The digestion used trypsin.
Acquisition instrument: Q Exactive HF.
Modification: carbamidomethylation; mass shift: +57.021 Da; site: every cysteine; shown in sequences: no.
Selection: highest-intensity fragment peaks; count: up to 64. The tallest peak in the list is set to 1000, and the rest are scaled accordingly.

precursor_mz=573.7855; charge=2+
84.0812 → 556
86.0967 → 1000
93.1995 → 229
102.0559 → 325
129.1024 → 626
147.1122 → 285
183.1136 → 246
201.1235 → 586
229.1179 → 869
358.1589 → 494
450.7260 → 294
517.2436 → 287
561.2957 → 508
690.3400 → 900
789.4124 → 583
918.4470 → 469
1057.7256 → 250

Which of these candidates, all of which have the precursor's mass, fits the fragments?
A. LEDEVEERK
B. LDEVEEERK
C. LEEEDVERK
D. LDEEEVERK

The answer is B, LDEVEEERK. Per candidate, the matched b and y ions number 5 for A, 8 for B, 2 for C and 6 for D.

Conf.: high
Fragment annotation: Imm-K-NH3 84.0812, Imm-L/I 86.0967, Imm-E 102.0559, y1-H2O 129.1024, y1 147.1122, a2 201.1235, b2 229.1179, b3 358.1589, y7-H2O^2 450.7260, y8^2 517.2436, y4 561.2957, y5 690.3400, y6 789.4124, y7 918.4470